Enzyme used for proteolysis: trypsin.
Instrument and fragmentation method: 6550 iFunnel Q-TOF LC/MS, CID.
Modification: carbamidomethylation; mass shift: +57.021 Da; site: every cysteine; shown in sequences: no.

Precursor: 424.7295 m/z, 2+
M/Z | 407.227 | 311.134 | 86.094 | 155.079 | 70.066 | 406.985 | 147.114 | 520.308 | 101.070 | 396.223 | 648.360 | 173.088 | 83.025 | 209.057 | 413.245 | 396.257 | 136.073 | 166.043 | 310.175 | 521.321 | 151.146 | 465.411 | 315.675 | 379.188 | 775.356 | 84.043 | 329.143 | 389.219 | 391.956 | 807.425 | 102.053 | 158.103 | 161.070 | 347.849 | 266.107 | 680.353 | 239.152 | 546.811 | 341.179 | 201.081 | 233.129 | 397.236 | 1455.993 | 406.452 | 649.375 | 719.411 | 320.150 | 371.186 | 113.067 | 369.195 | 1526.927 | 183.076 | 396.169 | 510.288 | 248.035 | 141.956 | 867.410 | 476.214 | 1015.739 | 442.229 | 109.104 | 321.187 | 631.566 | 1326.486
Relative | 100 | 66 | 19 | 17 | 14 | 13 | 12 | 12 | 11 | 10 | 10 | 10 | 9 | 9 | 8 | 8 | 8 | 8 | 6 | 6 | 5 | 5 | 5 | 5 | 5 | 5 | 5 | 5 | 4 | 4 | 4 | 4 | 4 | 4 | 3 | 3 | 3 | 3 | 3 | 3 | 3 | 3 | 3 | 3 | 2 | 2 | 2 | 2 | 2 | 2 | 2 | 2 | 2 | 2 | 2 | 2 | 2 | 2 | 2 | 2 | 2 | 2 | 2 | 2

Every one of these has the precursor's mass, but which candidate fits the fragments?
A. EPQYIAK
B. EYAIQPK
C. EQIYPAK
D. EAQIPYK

The peptide is EAQIPYK (D). Matched b and y ions per candidate: 2 for A, 2 for B, 3 for C and 8 for D.

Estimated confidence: high
Peaks accounted for:
  147.114 y1
  310.175 y2
  407.227 y3
  520.308 y4
  648.360 y5
  719.411 y6
  329.143 b3
  442.229 b4
  389.219 y3-H2O
  183.076 b2-H2O
  311.134 b3-H2O
  70.066 imm P
  84.043 imm E-H2O
  86.094 imm L/I
  101.070 imm Q